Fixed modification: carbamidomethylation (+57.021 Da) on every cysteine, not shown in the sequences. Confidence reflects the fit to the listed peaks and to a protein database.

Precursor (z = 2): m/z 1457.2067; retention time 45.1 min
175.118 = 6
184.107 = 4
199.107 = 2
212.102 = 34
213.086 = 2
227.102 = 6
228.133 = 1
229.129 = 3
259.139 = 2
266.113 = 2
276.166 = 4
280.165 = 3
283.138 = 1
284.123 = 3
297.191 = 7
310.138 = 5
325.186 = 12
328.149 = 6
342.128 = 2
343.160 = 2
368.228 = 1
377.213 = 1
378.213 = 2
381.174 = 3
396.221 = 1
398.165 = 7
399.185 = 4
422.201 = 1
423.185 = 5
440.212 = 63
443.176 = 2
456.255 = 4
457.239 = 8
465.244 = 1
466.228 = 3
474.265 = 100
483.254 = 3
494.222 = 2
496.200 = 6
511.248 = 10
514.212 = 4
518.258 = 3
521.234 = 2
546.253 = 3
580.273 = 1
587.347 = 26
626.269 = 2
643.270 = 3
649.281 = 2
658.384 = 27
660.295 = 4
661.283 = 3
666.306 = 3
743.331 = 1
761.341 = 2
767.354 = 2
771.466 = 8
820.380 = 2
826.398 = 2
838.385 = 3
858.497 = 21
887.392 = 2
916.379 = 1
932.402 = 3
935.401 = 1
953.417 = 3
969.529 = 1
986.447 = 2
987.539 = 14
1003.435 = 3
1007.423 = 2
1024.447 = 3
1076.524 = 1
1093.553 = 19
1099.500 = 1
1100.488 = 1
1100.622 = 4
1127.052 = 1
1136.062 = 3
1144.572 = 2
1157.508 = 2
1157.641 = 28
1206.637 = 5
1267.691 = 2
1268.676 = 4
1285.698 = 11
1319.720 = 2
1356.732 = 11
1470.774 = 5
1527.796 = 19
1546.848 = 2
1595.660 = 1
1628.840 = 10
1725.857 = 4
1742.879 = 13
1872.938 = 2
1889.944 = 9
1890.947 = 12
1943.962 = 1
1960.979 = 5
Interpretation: DAPNIDPETAFNTGNAQGLESLALPTTR, 99%
Mods: none | Elemental formula: C124H197N35O46 | Calculated mass: 2912.4152 Da | Precursor error: -5.6 ppm | Explained intensity: 83% | Bond coverage: 23 of 27 | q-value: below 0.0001 | Protein's organism: Flavobacterium johnsoniae | Precursor neutral mass: 2912.399 Da
Fragment annotation: 175.118 is y1, 184.107 is int. PN-CO, 199.107 is int. PT, 212.102 is int. PN, 213.086 is int. DP, 227.102 is int. PE, 228.133 is int. NI, 259.139 is y2-NH3, 266.113 is b3-H2O, 276.166 is y2, 283.138 is int. APN, 284.123 is b3, 310.138 is int. PET-H2O, 325.186 is int. PNI, 328.149 is int. PET, 342.128 is int. DPE, 343.160 is int. NID, 377.213 is y3, 396.221 is int. APNI, 398.165 is b4, 399.185 is int. PETA, 440.212 is int. PNID, 443.176 is int. DPET, 456.255 is y4-H2O, 457.239 is y4-NH3, 474.265 is y4, 483.254 is a5, 494.222 is b5-NH3, 511.248 is b5, 546.253 is int. PETAF, 587.347 is y5, 626.269 is b6, 658.384 is y6, 660.295 is int. PETAFN, 666.306 is int. PNIDPE, 771.466 is y7, 858.497 is y8, 935.401 is b9-H2O, 953.417 is b9, 969.529 is y9-H2O, 987.539 is y9, 1007.423 is b10-NH3, 1024.447 is b10, 1100.622 is y10, 1136.062 is y22-NH3^2+, 1144.572 is y22^2+, 1157.641 is y11, 1267.691 is y12-H2O, 1268.676 is y12-NH3, 1285.698 is y12, 1356.732 is y13, 1470.774 is y14, 1527.796 is y15, 1628.840 is y16, 1725.857 is y17-NH3, 1742.879 is y17, 1872.938 is y18-NH3, 1889.944 is y18, 1890.947 is y18 M+1, 1943.962 is y19-NH3, 1960.979 is y19

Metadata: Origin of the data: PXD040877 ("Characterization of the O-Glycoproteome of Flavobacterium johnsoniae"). Sample origin: Flavobacterium johnsoniae UW101. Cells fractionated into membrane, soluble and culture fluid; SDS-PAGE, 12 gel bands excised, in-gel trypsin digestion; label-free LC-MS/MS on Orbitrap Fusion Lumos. Digest: trypsin. Acquired on Orbitrap Fusion Lumos.